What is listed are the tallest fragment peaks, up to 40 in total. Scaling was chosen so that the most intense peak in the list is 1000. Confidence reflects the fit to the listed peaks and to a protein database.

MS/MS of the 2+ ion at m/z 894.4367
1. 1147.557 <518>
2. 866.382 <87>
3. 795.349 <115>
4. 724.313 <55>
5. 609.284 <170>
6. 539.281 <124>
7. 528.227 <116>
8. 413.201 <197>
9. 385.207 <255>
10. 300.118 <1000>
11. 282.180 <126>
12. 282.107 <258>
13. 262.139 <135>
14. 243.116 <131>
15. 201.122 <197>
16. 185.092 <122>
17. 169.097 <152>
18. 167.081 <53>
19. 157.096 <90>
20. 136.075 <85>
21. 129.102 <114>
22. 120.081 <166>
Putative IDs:
1) DLPSDLPALAADFAEDK, probability 99%
PTMs: none | Monoisotopic mass: 1786.8625 Da | Intensity explained: 95% | Bonds covered: 8 of 16 | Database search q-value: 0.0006 | Protein's organism: Equus caballus | Measured neutral mass: 1786.859 Da | Peptide ends: one end was not made by the enzyme | Stretches of unproven order: D1-S4, P7-L9, F13-E15, D16-K17
Fragment annotation: 300.118 = int(PSD) | 1147.557 = y11 | 282.107 = int(PSD-H2O) | 385.207 = a4 | 201.122 = a2 | 413.201 = b4 | 609.284 = y5 | 120.081 = imm F | 169.097 = int(PA) | 262.139 = y2 | 282.180 = int(LPA) | 539.281 = int(PALAAD) | 185.092 = int(PS) | 528.227 = b5 | 795.349 = y7 | 129.102 = y1-H2O | 157.096 = int(PS-CO) | 866.382 = y8 | 724.313 = y6 | 167.081 = int(PS-H2O)

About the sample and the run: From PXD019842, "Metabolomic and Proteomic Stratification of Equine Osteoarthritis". The sample originates from Equus caballus. Sample details: material: synovial fluid; extract: ProteoMiner depleted. The protease used was trypsin. These spectra were measured on Q Exactive.